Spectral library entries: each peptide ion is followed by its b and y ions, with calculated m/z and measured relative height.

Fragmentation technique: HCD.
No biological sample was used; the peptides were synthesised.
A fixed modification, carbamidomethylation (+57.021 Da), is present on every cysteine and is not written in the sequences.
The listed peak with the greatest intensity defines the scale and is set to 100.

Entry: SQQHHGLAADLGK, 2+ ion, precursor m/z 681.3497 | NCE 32
147.113 34 y1
204.134 100 y2
216.098 35 b2
317.218 84 y3
344.156 19 b3
394.694 6 b7^2
430.212 14 b8^2
432.245 26 y4
441.246 9 y9^2
465.731 15 b9^2
481.215 33 b4
503.282 20 y5
509.775 18 y10^2
523.244 81 b10^2
573.804 14 y11^2
574.320 24 y6
579.786 10 b11^2
608.297 14 b12^2
618.274 37 b5
675.296 15 b6
687.404 8 y7
744.425 56 y8
788.380 22 b7
859.417 19 b8
881.484 69 y9
930.454 17 b9
1018.543 27 y10
1045.481 81 b10
1146.601 6 y11
1158.565 22 b11
1215.587 16 b12

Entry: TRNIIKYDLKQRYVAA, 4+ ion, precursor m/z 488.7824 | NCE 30
161.092 24 y2
243.145 2 b4^2
258.156 2 b2
260.160 1 y3
372.199 16 b3
418.243 7 y7^2
445.266 10 b7^2
452.254 1 y11^3
474.785 44 y8^2
485.283 59 b4
502.780 100 b8^2
510.635 12 b12^3
532.298 3 y9^2
559.322 14 b9^2
564.990 20 b13^3
565.658 8 y14^3
579.325 13 y5
598.012 63 b14^3
613.830 18 y10^2
621.691 57 b15^3
677.878 28 y11^2
687.399 1 b11^2
707.383 24 y6
726.462 9 b6
734.420 2 y12^2
835.478 3 y7
846.981 1 b13^2
1004.552 2 b8

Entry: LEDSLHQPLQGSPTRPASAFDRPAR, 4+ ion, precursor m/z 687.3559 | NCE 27
642.010 100 y18^3
684.696 57 y19^3
695.336 14 b6
730.382 57 y20^3
823.394 29 b7

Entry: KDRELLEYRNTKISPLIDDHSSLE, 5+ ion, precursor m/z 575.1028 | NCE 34
148.060 100 y1
244.129 1 b2
261.145 6 y2
321.682 1 b5^2
378.224 2 b6^2
400.230 1 b3
442.745 3 b7^2
473.584 1 b11^3
485.256 1 y13^3
516.283 11 b12^3
529.273 1 b4
553.977 8 b13^3
572.267 2 y5
582.988 17 b14^3
602.328 2 b9^2
615.339 7 b15^3
642.357 6 b5
653.034 10 b16^3
659.349 2 b10^2
687.294 1 y6
690.728 1 b17^3
709.873 5 b11^2
729.071 3 b18^3
767.413 17 b19^3
773.920 15 b12^2
802.321 7 y7
813.099 3 b20^3
830.462 7 b13^2
873.979 5 b14^2
884.484 5 b7
915.405 4 y8
922.505 1 b15^2
1150.616 1 b19^2

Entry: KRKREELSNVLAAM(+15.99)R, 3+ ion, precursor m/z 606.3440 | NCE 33
175.119 80 y1
285.203 20 b2
414.246 40 b6^2
464.229 40 y4
571.325 100 b9^2
577.313 40 y5
620.860 60 b10^2
677.402 40 b11^2
712.920 60 b12^2
748.439 60 b13^2

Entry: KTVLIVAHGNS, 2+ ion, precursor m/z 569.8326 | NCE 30
230.150 33 b2
329.218 17 b3
414.173 65 y4
431.779 48 b8^2
442.302 28 b4
460.290 24 b9^2
485.210 63 y5
517.311 67 b10^2
555.386 39 b5
584.279 89 y6
654.455 20 b6
697.363 67 y7
725.492 20 b7
810.447 61 y8
862.551 17 b8
909.515 76 y9
1010.563 100 y10

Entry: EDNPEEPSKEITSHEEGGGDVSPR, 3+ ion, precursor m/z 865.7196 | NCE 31
175.119 5 y1
245.077 17 b2
272.172 9 y2
359.120 14 b3
359.204 8 y3
456.173 4 b4
458.272 53 y4
570.257 21 y11^2
573.299 2 y5
585.215 7 b5
613.773 8 y12^2
630.321 5 y6
664.297 9 y13^2
687.342 9 y7
714.258 6 b6
720.839 9 y14^2
744.363 41 y8
785.361 9 y15^2
797.355 5 b14^2
849.408 9 y16^2
861.876 7 b15^2
873.406 43 y9
892.924 9 y17^2
926.398 4 b16^2
941.451 100 y18^2
954.908 1 b17^2
983.419 1 b18^2
1002.449 40 y10
1005.972 18 y19^2
1069.443 4 b20^2
1070.493 10 y20^2
1119.019 29 y21^2
1139.508 17 y11
1155.480 2 b10
1176.041 1 y22^2
1226.540 13 y12
1268.564 3 b11
1327.587 18 y13
1369.612 2 b12
1440.671 7 y14
1456.644 2 b13
1569.714 5 y15

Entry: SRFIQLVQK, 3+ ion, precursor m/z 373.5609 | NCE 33
147.113 100 y1
244.140 82 b2
244.166 5 y4^2
275.171 33 y2
316.679 29 b5^2
373.221 7 b6^2
374.240 57 y3
391.209 90 b3
487.324 30 y4
504.293 64 b4
632.352 48 b5
745.436 6 b6

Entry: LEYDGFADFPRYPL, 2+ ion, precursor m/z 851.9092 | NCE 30
132.102 2 y1
229.155 35 y2
243.134 100 b2
392.218 6 y3
406.197 6 b3
521.224 7 b4
548.319 8 y4
578.246 3 b5
645.372 93 y5
725.314 4 b6
730.846 1 y12^2
786.362 2 b13^2
792.440 86 y6
796.351 2 b7
907.467 48 y7
911.378 3 b8
978.504 78 y8
1125.573 21 y9
1182.594 48 y10
1297.621 37 y11
1311.600 5 b11
1460.684 27 y12
1474.664 4 b12
1571.717 1 b13
1589.727 2 y13

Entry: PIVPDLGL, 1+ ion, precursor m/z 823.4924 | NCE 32
132.102 1 y1
189.123 3 y2
211.144 40 b2
302.207 13 y3
310.213 18 b3
407.265 2 b4
417.234 3 y4
514.287 100 y5
522.292 5 b5
613.356 15 y6
635.376 7 b6
692.398 1 b7

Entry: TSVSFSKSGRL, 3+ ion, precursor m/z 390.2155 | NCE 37
132.102 10 y1
189.087 13 b2
280.679 5 y5^2
324.195 11 y6^2
345.224 11 y3
397.730 12 y7^2
432.257 75 y4
441.246 21 y8^2
490.780 2 y9^2
534.296 31 y10^2
560.352 37 y5
647.383 100 y6
794.452 28 y7
881.484 52 y8

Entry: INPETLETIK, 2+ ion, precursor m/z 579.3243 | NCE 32
147.113 11 y1
228.134 34 b2
260.197 3 y2
361.245 7 y3
465.761 100 y8^2
490.287 7 y4
522.782 4 y9^2
603.371 6 y5
704.419 25 y6
833.461 14 y7
930.514 81 y8
1044.557 5 y9

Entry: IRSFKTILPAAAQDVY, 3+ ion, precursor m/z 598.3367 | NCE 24
182.081 36 y1
281.150 3 y2
480.305 4 b8^2
564.350 3 b10^2
599.869 15 b11^2
635.388 11 b12^2
699.417 8 b13^2
756.930 100 b14^2
806.464 37 b15^2
959.604 3 b8

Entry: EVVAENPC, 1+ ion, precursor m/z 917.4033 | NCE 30
179.048 7 y1
229.118 13 b2
276.101 100 y2
328.187 10 b3
390.144 16 y3
399.224 6 b4
528.266 8 b5